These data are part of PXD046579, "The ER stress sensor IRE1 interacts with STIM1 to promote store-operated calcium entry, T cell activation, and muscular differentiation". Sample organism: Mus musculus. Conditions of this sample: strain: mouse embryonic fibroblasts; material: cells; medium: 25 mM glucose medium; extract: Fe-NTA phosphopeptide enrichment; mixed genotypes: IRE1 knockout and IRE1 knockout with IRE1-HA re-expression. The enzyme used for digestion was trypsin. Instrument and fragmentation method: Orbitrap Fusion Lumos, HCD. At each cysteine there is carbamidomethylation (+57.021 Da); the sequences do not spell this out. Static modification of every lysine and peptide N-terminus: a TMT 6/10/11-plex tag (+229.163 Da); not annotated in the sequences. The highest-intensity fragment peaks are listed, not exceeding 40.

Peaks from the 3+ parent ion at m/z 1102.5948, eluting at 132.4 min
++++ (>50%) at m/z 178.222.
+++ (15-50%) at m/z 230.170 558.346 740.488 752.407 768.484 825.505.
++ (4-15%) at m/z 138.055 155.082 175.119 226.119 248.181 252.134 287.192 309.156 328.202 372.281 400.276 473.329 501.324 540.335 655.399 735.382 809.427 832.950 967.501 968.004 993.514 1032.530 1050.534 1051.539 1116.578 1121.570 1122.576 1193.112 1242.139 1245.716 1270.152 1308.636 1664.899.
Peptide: GLTGPIGPPGPAGAPGDKGEAGPSGPPGPTGAR
Reliability: good
Monoisotopic mass: 3304.7570 Da
Mass error: +1.7 ppm
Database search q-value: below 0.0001
Source protein: Collagen alpha-1(I) chain (Col1a1, P11087)
Species: Mus musculus
Neutral mass: 3304.763 Da
Ion assignments: 155.082 is int. GP, 175.119 is y1, 226.119 is int. GPA, 230.170 is cleaved tag, 252.134 is int. GPP, 287.192 is b1, 309.156 is int. GPPG, 372.281 is a2, 400.276 is b2, 473.329 is a3, 501.324 is b3, 540.335 is b4-18, 558.346 is b4, 655.399 is b5, 735.382 is y8-17, 740.488 is a6, 752.407 is y8, 768.484 is b6, 809.427 is y9, 825.505 is b7, 832.950 is y16^2, 967.501 is y19^2, 968.004 is y19^2+i, 993.514 is y11, 1032.530 is y12-18, 1050.534 is y12, 1051.539 is y12+i, 1121.570 is y13, 1122.576 is y13+i, 1664.899 is y16